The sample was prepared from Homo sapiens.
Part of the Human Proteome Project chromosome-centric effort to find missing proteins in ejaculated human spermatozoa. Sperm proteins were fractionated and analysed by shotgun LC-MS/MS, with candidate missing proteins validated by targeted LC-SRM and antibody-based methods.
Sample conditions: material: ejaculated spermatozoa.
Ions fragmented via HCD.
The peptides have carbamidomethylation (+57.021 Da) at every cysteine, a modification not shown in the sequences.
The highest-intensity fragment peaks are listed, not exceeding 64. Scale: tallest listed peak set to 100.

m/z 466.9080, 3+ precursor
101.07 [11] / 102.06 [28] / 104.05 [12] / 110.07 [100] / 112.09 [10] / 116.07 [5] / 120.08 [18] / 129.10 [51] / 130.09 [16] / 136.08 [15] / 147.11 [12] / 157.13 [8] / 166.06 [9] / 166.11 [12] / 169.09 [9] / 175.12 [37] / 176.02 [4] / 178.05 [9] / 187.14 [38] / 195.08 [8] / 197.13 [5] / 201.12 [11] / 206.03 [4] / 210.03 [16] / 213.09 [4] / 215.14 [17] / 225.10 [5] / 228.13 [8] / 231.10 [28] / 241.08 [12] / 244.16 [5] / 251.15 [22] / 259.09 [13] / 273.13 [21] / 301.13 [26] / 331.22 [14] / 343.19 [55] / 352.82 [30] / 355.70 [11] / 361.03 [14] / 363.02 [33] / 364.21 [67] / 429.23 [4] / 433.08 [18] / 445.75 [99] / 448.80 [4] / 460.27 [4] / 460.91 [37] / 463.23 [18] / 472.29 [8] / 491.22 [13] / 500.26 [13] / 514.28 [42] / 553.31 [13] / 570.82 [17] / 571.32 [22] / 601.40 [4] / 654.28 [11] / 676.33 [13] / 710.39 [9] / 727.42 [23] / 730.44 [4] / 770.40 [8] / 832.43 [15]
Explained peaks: 175.12 is y1, 331.22 is y2, 166.11 is y2++, 460.27 is y3, 727.42 is y6, 364.21 is y6++, 445.75 is y7++, 514.28 is y8++, 343.19 is y8+++, 570.82 is y9++, 259.09 is b2, 500.26 is y4-NH3, 710.39 is y6-NH3, 355.70 is y6-NH3++, 241.08 is b2-H2O, 491.22 is b4-H2O, 654.28 is b5-H2O, 102.06 is a1, 231.10 is a2, 460.91 is parent-H2O+++, 251.15 is int. LH, 273.13 is int. HY-CO, 301.13 is int. HY, 553.31 is int. PLGER, 110.07 is imm. H, 112.09 is imm. R-NH3, 136.08 is imm. Y, 571.32 is y9++ 13C
Peptide: EELHYPLGERR (confidence 0.99)
PTMs: none | Mass error: -2.1 ppm | Intensity explained: 63% | Bonds covered: 7 of 10 | Species: Homo sapiens | Observed mass: 1397.702 Da | Stretches of unproven order: P6-G8